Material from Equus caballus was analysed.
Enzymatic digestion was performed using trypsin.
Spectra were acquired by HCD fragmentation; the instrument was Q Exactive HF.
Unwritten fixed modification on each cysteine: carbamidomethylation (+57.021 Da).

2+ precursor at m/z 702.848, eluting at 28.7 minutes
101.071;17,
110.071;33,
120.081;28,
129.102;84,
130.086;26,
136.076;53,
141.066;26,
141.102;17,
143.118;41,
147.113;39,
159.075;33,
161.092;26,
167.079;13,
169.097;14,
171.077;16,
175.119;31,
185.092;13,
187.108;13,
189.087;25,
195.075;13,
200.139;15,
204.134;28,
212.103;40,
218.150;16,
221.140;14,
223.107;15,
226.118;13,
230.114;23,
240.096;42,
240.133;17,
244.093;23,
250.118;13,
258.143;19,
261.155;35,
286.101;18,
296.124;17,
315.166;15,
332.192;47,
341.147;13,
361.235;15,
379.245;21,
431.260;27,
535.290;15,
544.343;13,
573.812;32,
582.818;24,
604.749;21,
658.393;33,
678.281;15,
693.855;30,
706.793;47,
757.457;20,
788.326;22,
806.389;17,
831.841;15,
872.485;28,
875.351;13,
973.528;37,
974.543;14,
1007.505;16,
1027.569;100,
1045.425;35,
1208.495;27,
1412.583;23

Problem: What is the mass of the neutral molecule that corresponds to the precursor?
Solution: Mass (neutral) 1403.681 Da, computed as (m/z − 1.00728) × 2.

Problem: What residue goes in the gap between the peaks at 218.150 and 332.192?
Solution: The spacing comes out at 114.042. That corresponds to asparagine (N), residue mass 114.043.

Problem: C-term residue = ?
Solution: The residue is lysine (K).

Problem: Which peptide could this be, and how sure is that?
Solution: TSDQTDVNLVNAK (99%)

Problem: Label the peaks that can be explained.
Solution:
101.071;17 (imm Q),
110.071;33 (n/a),
120.081;28 (n/a),
129.102;84 (y1-H2O),
130.086;26 (y1-NH3),
136.076;53 (n/a),
141.066;26 (n/a),
141.102;17 (n/a),
143.118;41 (n/a),
147.113;39 (y1),
159.075;33 (n/a),
161.092;26 (a2),
167.079;13 (n/a),
169.097;14 (n/a),
171.077;16 (b2-H2O),
175.119;31 (n/a),
185.092;13 (n/a),
187.108;13 (n/a),
189.087;25 (b2),
195.075;13 (n/a),
200.139;15 (y2-H2O),
204.134;28 (n/a),
212.103;40 (n/a),
218.150;16 (y2),
221.140;14 (n/a),
223.107;15 (n/a),
226.118;13 (n/a),
230.114;23 (n/a),
240.096;42 (n/a),
240.133;17 (n/a),
244.093;23 (n/a),
250.118;13 (n/a),
258.143;19 (n/a),
261.155;35 (n/a),
286.101;18 (b3-H2O),
296.124;17 (n/a),
315.166;15 (y3-NH3),
332.192;47 (y3),
341.147;13 (n/a),
361.235;15 (n/a),
379.245;21 (n/a),
431.260;27 (y4),
535.290;15 (n/a),
544.343;13 (y5),
573.812;32 (n/a),
582.818;24 (n/a),
604.749;21 (n/a),
658.393;33 (y6),
678.281;15 (n/a),
693.855;30 (parent-H2O^2),
706.793;47 (n/a),
757.457;20 (y7),
788.326;22 (n/a),
806.389;17 (n/a),
831.841;15 (n/a),
872.485;28 (y8),
875.351;13 (n/a),
973.528;37 (y9),
974.543;14 (n/a),
1007.505;16 (n/a),
1027.569;100 (n/a),
1045.425;35 (n/a),
1208.495;27 (n/a),
1412.583;23 (n/a)

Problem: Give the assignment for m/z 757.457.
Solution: That peak, m/z 757.457, is y7: the last 7 residues (VNLVNAK), charge 1+.